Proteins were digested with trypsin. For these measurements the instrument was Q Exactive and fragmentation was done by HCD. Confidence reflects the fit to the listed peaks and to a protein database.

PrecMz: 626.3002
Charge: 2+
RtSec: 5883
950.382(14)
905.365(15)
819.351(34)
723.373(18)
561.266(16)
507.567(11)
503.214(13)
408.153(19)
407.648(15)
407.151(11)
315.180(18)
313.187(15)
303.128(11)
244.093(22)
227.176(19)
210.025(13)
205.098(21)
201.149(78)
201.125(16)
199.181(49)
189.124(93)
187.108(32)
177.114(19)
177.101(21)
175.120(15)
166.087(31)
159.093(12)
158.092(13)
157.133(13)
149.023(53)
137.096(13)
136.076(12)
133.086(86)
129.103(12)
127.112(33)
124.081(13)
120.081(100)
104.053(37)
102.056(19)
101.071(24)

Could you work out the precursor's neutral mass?
From (m/z − 1.00728) × 2 we get 1250.586 Da.

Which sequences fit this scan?
* GFQDLEEMLLG (firm)

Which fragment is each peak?
101.071 immonium Q | 102.056 immonium E | 104.053 immonium M | 120.081 immonium F | 177.101 a2 | 189.124 y2 | 205.098 b2 | 503.214 int(LEEM) | 561.266 b5 | 819.351 b7 | 950.382 b8

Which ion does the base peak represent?
The ion at m/z 120.081 is immonium F, corresponding to the immonium ion of phenylalanine.

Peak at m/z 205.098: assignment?
That's b2 at m/z 205.098, in other words the first 2 residues (GF), charge 1+.

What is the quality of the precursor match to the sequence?
Calc. m/z 626.2999, error +0.4 ppm.

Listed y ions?
y2.